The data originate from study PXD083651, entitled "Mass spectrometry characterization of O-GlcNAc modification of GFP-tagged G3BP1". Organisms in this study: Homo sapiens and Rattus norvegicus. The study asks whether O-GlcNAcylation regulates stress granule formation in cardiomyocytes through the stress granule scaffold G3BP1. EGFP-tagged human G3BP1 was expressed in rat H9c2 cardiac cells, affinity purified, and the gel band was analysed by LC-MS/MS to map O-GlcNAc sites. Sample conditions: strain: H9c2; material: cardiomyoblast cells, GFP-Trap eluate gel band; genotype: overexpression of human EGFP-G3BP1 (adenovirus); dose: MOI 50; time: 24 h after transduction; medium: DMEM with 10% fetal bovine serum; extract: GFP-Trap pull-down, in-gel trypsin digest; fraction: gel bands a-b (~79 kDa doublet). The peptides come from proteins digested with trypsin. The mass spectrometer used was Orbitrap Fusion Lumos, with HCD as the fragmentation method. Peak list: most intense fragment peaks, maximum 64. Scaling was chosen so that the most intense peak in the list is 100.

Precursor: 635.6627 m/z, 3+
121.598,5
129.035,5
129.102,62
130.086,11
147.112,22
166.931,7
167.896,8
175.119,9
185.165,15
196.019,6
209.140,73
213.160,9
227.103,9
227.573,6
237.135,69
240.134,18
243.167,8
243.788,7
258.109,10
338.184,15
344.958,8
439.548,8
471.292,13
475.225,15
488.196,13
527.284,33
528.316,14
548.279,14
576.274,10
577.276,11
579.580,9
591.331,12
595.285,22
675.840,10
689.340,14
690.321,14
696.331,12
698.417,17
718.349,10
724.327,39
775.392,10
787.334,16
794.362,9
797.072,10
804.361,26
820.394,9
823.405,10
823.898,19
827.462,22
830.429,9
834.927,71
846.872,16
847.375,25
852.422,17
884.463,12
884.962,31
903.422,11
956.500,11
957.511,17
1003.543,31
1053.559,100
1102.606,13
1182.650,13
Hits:
- HVTEQEKPEEGLGPNIK, almost certain
PTMs: none | Formula: C82H133N23O29 | Theoretical neutral mass: 1903.9640 Da | Precursor error: +1.2 ppm | Share of listed intensity explained: 62% | Cleavages seen: 13 of 16 | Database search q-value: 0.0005 | Taxon: Rattus norvegicus | Neutral mass: 1903.966 Da | Order not shown by the fragments: E4-Q5, G11-L12, P14-N15
Fragment annotation: y1 at 147.112, y4 at 471.292, y5 at 528.316, y7 at 698.417, y8 at 827.462, y9 at 956.500, y10 at 1053.559, y10(2+) at 527.284, y11(2+) at 591.331, y15(2+) at 834.927, y16(2+) at 884.463, b2 at 237.135, b3 at 338.184, b5 at 595.285, b6 at 724.327, b7 at 852.422, b12(2+) at 689.340, b15(2+) at 823.405, y1-18 at 129.102, y1-17 at 130.086, y2-17 at 243.167, y14-18(2+) at 775.392, b5-18 at 577.276, a2 at 209.140, a6 at 696.331, PE internal at 227.103, EQ internal at 258.109, TEQE internal at 488.196